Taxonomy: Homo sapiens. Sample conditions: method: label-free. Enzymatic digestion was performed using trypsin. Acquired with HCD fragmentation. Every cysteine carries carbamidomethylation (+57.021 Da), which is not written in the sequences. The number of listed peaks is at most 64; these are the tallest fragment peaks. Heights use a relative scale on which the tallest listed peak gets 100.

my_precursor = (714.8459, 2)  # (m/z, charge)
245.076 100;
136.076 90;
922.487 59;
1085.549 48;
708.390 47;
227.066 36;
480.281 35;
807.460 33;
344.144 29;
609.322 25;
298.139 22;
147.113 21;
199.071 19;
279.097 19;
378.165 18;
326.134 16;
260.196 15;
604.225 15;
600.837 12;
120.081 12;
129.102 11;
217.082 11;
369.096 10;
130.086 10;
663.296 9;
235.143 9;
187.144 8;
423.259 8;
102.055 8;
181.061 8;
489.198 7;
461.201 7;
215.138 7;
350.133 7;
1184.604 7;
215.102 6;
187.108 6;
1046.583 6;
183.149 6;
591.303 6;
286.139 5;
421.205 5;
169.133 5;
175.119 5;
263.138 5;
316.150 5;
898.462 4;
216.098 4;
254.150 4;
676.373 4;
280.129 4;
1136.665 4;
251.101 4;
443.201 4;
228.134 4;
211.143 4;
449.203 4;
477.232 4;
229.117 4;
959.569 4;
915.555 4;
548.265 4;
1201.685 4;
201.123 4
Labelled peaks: 102.055 [a1+]; 129.102 [y1-H2O+]; 130.086 [y1-NH3+]; 136.076 [imm Y]; 147.113 [y1+]; 187.108 [internal DV-CO]; 201.123 [internal VE-CO]; 215.102 [internal DV]; 217.082 [a2+]; 227.066 [b2-H2O+]; 229.117 [internal VE]; 235.143 [internal VY-CO]; 245.076 [b2+]; 251.101 [internal YD-CO]; 260.196 [y2+]; 263.138 [internal VY]; 279.097 [internal YD]; 286.139 [internal VEG]; 316.150 [a3+]; 326.134 [b3-H2O+]; 344.144 [b3+]; 350.133 [internal EGY]; 378.165 [internal DVY]; 423.259 [y3+]; 449.203 [internal VEGY]; 477.232 [internal VYDV]; 480.281 [y4+]; 489.198 [b4-H2O+]; 604.225 [b5-H2O+]; 609.322 [y5+]; 708.390 [y6+]; 807.460 [y7+]; 922.487 [y8+]; 1085.549 [y9+]
Candidates: {"EDVYDVVEGYIK": "99%"}
Mods: none | Bond coverage: 10 of 11 | Protein match: Nucleolar pre-ribosomal-associated protein 1 (URB1, O60287) | Position in protein: 62-73 | Taxon: Homo sapiens | Stretches of unproven order: E1-D2